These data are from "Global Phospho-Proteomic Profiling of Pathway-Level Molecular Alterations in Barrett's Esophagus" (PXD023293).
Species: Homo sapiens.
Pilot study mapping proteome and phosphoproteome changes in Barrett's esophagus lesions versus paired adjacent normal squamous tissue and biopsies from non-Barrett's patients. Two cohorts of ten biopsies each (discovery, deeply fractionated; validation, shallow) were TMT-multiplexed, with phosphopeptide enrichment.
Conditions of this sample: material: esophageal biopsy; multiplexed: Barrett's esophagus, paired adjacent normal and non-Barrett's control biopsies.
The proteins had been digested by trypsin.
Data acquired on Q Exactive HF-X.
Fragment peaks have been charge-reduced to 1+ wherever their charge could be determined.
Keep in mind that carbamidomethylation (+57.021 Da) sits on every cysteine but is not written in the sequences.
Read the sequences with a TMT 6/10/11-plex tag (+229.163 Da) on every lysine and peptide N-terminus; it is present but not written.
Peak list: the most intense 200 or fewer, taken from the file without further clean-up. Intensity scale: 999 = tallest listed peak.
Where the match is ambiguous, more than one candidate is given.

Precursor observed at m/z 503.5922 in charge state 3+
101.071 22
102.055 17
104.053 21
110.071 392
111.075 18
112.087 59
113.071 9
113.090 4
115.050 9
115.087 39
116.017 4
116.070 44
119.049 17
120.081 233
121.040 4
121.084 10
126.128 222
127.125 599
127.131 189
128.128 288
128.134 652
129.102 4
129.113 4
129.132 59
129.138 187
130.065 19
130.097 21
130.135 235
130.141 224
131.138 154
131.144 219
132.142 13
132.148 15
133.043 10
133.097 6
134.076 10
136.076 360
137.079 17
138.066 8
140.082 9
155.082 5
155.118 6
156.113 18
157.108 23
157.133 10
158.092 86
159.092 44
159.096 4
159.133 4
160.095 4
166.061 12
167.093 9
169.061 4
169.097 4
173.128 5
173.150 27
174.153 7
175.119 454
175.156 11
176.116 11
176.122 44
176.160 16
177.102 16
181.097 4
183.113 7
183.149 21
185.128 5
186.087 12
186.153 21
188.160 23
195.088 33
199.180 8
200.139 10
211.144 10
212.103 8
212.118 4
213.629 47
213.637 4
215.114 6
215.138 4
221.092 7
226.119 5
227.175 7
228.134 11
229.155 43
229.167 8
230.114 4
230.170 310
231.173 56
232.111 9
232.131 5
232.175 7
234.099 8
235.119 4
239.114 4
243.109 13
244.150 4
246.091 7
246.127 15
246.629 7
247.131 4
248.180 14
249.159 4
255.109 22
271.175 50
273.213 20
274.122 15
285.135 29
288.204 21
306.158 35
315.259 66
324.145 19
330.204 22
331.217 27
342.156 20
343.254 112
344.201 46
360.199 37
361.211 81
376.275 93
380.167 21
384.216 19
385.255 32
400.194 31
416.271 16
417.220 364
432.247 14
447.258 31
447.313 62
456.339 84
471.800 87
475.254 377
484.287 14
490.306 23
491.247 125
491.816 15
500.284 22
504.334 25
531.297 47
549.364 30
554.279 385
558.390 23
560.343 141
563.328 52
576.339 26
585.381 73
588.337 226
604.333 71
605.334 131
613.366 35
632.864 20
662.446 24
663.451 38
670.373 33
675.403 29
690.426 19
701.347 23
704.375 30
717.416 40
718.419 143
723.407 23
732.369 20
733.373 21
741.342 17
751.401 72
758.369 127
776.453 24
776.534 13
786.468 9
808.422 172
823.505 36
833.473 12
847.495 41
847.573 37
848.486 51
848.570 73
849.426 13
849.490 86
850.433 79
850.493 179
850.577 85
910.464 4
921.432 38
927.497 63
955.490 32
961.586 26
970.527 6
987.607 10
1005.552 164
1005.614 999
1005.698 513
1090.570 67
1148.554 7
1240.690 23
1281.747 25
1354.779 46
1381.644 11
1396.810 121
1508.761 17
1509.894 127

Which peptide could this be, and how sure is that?
MNLYGFHGGQR
How sure: secure

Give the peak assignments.
101.071 -> imm(Q) | 104.053 -> imm(M) | 110.071 -> imm(H) | 111.075 -> imm(H) isotope | 112.087 -> imm(R-NH3) | 113.090 -> imm(R-NH3) isotope | 120.081 -> imm(F) | 121.084 -> imm(F) isotope | 126.128 -> reporter | 127.125 -> reporter | 127.131 -> reporter | 128.128 -> reporter | 128.134 -> reporter | 129.113 -> imm(R) | 129.132 -> reporter | 129.138 -> reporter | 130.135 -> reporter | 130.141 -> reporter | 131.138 -> reporter | 131.144 -> reporter | 132.142 -> reporter isotope | 132.148 -> reporter isotope | 136.076 -> imm(Y) | 137.079 -> imm(Y) isotope | 157.108 -> y1-H2O | 158.092 -> y1-NH3 | 159.096 -> y1-NH3 isotope | 175.119 -> y1 | 176.122 -> y1 isotope | 230.170 -> intact tag | 231.173 -> intact tag isotope | 232.175 -> intact tag 2nd isotope | 243.109 -> int GGQ | 342.156 -> int GFH | 360.199 -> y3 | 361.211 -> b1 | 380.167 -> int HGGQ | 400.194 -> y4-NH3 | 417.220 -> y4 | 447.258 -> a2 | 475.254 -> b2 | 554.279 -> y5 | 560.343 -> a3 | 588.337 -> b3 | 701.347 -> y6 | 723.407 -> a4 | 741.342 -> y7-NH3 | 751.401 -> b4 | 758.369 -> y7 | 808.422 -> b5 | 921.432 -> y8 | 927.497 -> a6 | 955.490 -> b6 | 1148.554 -> y10 | 1508.761 -> prec

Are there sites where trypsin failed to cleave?
No missed sites.

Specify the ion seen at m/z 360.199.
The signal at m/z 360.199 corresponds to y3, namely the last 3 residues (GQR), charge 1+.

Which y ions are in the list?
y1, y3, y4, y5, y6, y7, y8 and y10.